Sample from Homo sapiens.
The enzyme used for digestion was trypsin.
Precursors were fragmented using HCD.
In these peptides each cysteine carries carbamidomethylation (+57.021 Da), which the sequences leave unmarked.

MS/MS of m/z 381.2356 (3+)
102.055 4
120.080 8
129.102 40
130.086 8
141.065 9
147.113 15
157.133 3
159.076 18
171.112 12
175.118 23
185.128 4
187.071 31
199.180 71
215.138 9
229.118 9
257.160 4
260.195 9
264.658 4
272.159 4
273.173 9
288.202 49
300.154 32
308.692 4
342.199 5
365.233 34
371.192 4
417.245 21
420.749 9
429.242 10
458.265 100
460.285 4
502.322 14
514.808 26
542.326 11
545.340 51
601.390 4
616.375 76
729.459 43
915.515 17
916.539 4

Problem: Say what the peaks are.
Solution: y8++ 458.265, y5+ 616.375, a2+ 199.180, y4+ 545.340, y2+ 288.202, y6+ 729.459, y6++ 365.233, internal IGE 300.154, internal GE 187.071, y9++ 514.808, y1+ 175.118, y3+ 417.245, internal GE-CO 159.076, y8+ 915.515, internal IG 171.112, y7-H2O++ 420.749, y4++ 273.173, y5++ 308.692, internal GELA 371.192, imm E 102.055, y4-NH3++ 264.658, internal LA 185.128, internal LA-CO 157.133

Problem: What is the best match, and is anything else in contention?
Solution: LIGELAKEIR (0.99)

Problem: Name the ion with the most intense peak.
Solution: That peak, m/z 458.265, is y8++: the last 8 residues (GELAKEIR), charge 2+.

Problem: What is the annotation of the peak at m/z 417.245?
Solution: The peak at m/z 417.245 is assigned to y3+, which represents the last 3 residues (EIR), charge 1+.

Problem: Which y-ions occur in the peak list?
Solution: y1, y2, y3, y4, y5, y6, y8 and y9.